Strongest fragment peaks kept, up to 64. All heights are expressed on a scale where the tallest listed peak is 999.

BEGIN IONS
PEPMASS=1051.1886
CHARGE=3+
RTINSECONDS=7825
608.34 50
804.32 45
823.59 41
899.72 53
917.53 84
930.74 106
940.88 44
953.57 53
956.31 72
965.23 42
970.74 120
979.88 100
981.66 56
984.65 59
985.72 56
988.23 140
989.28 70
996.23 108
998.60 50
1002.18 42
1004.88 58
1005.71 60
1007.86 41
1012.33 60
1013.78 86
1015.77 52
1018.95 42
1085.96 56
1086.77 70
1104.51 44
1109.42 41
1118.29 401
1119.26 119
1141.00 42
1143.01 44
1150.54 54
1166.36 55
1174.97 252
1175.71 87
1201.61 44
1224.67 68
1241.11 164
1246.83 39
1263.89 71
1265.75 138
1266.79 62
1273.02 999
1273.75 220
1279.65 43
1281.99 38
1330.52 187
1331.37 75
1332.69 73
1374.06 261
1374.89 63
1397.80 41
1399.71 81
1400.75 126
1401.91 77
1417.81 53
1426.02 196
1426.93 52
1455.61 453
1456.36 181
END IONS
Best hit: IEYSDPVLFLDTGIWHPLAPTM(ox)YDDVK 0.90
Chemical formula: C147H215N31O44S | Precursor error: +5.7 ppm | Bond coverage: 10 of 26 | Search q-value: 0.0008 | Observed mass: 3150.544 Da
Peak identities:
1273.02	y22²⁺
1455.61	y25²⁺
1118.29	y19²⁺
1374.06	y24²⁺
1174.97	y20²⁺ or b21-H2O²⁺
1330.52	y23²⁺
988.23	y17²⁺
1265.75	y11
970.74	y25³⁺
930.74	y16²⁺
1013.78	y26³⁺
917.53	b8
1266.79	y11 13C
1150.54	y10-H2O
608.34	b5
804.32	b7

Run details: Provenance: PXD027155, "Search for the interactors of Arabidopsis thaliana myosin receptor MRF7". The sample derives from Arabidopsis thaliana. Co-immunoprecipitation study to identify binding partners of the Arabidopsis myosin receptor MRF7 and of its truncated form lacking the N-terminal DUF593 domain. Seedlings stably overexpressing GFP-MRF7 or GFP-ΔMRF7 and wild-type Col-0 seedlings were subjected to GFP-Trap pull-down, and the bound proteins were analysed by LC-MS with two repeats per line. Conditions of this sample: strain: Col-0; material: whole seedlings; genotype: overexpression of GFP-ΔMRF7 (lacking DUF593); treatment: GFP-Trap pull-down; time: 2 weeks; medium: half-strength MS agar; extract: GFP-Trap co-immunoprecipitate, in-gel trypsin digest. Proteins were subjected to digestion with trypsin. Spectra were acquired by CID fragmentation; the instrument was LTQ Orbitrap Velos. Fragments were measured at unit resolution, so match them within 0.5 m/z.